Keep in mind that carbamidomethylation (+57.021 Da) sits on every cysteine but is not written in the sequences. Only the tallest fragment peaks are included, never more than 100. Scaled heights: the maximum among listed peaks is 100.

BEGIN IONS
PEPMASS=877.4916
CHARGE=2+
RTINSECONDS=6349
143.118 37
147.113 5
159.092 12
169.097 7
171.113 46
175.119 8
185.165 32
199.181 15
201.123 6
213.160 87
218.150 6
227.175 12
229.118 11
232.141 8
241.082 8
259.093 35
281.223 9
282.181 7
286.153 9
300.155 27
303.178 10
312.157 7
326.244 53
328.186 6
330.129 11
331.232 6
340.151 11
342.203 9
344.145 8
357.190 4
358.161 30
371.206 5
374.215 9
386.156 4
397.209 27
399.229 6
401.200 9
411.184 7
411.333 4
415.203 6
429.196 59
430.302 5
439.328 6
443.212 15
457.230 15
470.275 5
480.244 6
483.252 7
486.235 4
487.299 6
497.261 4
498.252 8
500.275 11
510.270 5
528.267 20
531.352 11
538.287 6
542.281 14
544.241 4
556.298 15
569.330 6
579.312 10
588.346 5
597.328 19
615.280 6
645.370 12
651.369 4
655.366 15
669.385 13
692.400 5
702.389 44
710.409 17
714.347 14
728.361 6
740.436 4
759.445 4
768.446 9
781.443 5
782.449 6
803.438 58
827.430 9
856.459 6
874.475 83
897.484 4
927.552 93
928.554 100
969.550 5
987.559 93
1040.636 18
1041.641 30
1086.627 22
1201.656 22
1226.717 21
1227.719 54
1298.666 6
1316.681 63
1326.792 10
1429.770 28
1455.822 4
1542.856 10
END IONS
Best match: AVEEVWLPALDTVIAK
How sure: 99%
Modifications: none | Chemical formula: C82H132N18O24 | Calculated mass: 1752.9662 Da | Precursor mass error: +1.4 ppm | Share of listed intensity explained: 35% | Backbone bonds with an ion: 11 of 15 | Observed mass: 1752.969 Da | Stretches of unproven order: A1-V2, P8-D11
Fragment ions:
mz,ion
143.118,a2
147.113,y1
159.092,imm(W)
171.113,b2
201.123,y2-NH3
218.150,y2
282.181,internal LPA
300.155,b3
331.232,y3
340.151,internal VEE-H2O
358.161,internal VEE
397.209,internal PALD
401.200,a4
411.184,b4-H2O
429.196,b4
430.302,y4
457.230,internal VEEV
500.275,a5
528.267,b5
531.352,y5
544.241,internal EEVW
597.328,internal PALDTV
714.347,b6
827.430,b7
927.552,y9
928.554,y9+i
1040.636,y10
1226.717,y11
Probable second peptide in the scan: VLLIDDVLATGGTLAAGR, 2+, precursor 878.00. Ions: y1 175.119, b2 213.160, y2 232.141, y3 303.178, b3 326.244, y4 374.215, b4 439.328, y5 487.299, y6 588.346, y7 645.370, b6 669.385, y8 702.389, b7 768.446, y9 803.438, y10 874.475, y11 987.559, y12 1086.627, y13 1201.656, y14 1316.681, y15 1429.770, y16 1542.856

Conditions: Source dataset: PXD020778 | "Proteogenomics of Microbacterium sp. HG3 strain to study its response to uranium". The sample derives from Microbacterium sp. Digestion of the proteins employed trypsin. Acquisition was done on Q Exactive HF.